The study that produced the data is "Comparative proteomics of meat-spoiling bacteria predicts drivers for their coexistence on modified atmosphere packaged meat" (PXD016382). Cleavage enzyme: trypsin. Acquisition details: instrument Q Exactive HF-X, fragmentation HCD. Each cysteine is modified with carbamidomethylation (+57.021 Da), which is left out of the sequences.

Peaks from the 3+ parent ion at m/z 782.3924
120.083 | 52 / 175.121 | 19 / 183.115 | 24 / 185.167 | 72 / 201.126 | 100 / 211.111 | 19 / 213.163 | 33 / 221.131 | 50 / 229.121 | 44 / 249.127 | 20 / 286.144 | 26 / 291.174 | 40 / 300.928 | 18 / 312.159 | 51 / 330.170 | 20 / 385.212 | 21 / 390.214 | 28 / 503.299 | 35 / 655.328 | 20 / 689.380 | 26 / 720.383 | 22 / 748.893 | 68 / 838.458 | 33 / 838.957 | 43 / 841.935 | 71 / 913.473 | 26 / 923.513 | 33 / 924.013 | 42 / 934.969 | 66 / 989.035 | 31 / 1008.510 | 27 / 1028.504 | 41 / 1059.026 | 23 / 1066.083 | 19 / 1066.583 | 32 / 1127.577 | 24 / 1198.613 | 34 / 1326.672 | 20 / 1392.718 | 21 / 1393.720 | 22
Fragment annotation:
m/z 175.121: y1 +R
m/z 390.214: y3 +TN
m/z 503.299: y4 +I
m/z 689.380: y5 +W
m/z 913.473: y7 +SH
m/z 1028.504: y8 +D
m/z 1127.577: y9 +V
m/z 1198.613: y10 +A
m/z 1326.672: y11 +Q
m/z 720.383: y12(2+) +L
m/z 748.893: y13(2+) +G
m/z 841.935: y14(2+) +W
m/z 934.969: y16(2+) +GE
m/z 1008.510: y17(2+) +F
m/z 1059.026: y18(2+) +T
m/z 229.121: b2 +EV
m/z 330.170: b3 +T
m/z 655.328: y11-17(2+)
m/z 211.111: b2-18
m/z 312.159: b3-18
m/z 201.126: a2
m/z 221.131: internal TF-28
m/z 249.127: internal TF
m/z 286.144: internal AVD
m/z 120.083: Imm-F
Hits:
  EVTFGEWGLQAVDSHWITNR - very high
Molecular formula: C106H153N29O32
Theoretical neutral mass: 2344.1236 Da
Mass error: +13.5 ppm
Matched intensity: 66%
Backbone bonds with an ion: 15 of 19